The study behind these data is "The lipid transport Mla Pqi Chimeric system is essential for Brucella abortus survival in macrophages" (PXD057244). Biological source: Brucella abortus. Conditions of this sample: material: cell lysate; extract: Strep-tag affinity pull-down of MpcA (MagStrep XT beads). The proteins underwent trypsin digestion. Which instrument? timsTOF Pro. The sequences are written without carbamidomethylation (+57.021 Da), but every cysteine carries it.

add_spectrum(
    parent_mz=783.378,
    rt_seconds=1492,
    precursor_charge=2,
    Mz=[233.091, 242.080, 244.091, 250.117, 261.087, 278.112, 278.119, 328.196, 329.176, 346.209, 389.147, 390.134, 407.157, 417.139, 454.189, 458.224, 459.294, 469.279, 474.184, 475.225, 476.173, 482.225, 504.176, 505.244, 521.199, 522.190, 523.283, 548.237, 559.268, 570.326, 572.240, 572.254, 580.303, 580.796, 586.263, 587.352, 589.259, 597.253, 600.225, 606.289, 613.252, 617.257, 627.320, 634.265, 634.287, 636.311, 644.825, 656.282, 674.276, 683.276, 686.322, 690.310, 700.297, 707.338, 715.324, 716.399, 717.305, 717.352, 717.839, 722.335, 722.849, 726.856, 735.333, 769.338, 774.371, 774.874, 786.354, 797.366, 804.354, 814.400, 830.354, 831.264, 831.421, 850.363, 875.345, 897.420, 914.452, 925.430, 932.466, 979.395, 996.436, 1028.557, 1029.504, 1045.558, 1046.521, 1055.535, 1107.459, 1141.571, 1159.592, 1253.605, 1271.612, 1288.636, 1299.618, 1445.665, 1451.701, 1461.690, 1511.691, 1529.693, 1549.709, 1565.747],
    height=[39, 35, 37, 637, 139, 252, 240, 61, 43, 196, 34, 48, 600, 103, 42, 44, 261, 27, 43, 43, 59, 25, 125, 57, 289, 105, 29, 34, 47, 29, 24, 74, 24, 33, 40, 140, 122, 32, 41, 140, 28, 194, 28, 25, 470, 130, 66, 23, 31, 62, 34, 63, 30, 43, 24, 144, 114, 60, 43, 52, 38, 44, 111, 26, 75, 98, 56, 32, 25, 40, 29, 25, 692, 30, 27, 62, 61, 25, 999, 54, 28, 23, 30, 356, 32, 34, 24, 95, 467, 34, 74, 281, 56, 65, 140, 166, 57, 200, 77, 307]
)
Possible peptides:
  NYENLTDEQLQAK: almost certain, 99%
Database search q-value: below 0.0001
Species: Brucella abortus
Order taken from the database: Q11-K13
Peak identities: 346.209 y3, 459.294 y4, 587.352 y5, 716.399 y6, 831.421 y7, 932.466 y8, 1045.558 y9, 523.283 y9^2+, 1159.592 y10, 580.303 y10^2+, 1288.636 y11, 644.825 y11^2+, 1451.701 y12, 278.112 b2, 407.157 b3, 521.199 b4, 634.287 b5, 735.333 b6, 850.363 b7, 979.395 b8, 1107.459 b9, 328.196 y3-H2O, 570.326 y5-NH3, 814.400 y7-NH3, 914.452 y8-H2O, 458.224 y8-NH3^2+, 1141.571 y10-H2O, 1271.612 y11-NH3, 636.311 y11-NH3^2+, 717.352 y12-H2O^2+, 717.839 y12-NH3^2+, 261.087 b2-NH3, 389.147 b3-H2O, 390.134 b3-NH3, 504.176 b4-NH3, 617.257 b5-NH3, 250.117 a2, 606.289 a5, 707.338 a6, 774.371 prec-H2O^2+, 774.874 prec-NH3^2+, 1565.747 prec, 244.091 int. EN, 474.184 int. TDEQ